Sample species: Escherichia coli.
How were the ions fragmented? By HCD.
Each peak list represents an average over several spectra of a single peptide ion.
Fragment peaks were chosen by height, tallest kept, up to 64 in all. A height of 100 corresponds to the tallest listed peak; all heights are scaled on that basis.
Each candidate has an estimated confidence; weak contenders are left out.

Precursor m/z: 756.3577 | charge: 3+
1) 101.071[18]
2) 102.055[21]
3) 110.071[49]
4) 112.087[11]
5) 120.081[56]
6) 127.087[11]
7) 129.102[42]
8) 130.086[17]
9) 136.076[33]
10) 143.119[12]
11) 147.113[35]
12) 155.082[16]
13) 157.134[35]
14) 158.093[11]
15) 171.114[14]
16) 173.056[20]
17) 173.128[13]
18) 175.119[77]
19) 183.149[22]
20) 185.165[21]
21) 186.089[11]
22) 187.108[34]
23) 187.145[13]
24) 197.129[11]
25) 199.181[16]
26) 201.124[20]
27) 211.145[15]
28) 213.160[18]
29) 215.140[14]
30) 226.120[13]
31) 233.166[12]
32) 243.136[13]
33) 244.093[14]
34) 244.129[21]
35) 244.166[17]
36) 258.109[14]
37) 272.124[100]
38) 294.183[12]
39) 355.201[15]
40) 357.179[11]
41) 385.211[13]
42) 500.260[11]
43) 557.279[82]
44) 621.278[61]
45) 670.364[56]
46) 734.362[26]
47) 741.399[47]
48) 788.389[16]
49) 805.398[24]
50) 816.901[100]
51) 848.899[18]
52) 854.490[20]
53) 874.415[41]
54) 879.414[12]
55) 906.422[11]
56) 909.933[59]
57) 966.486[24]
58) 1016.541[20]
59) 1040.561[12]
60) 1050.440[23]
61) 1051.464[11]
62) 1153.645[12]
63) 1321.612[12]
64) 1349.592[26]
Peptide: GDVLADGPSTDLGELALGQNM(ox)R plus a sodium ion in place of a proton (+21.982 Da), site not determined
Probability correct: 0.99
Protein match: DNA-directed RNA polymerase subunit beta (rpoB, P0A8V2)
Peak identities:
y16-CH4SO++: 816.901
b3: 272.124
y5-CH4SO: 557.279
y1: 175.119
y5: 621.278
y6-CH4SO: 670.364
y7-CH4SO: 741.399
y17-CH4SO++: 874.415
y6: 734.362
b14: 1349.592
y7: 805.398
b11: 1050.440
a3: 244.129
E immonium: 102.055
y8-CH4SO: 854.490
b2: 173.056
Q immonium: 101.071
y16++: 848.899
int ADG: 244.093
b4: 385.211
y10-CH4SO: 1040.561
y11-CH4SO: 1153.645
y1-NH3: 158.093
int LADG: 357.179
y4-CH4SO: 500.260
y17++: 906.422
R-NH3 immonium: 112.087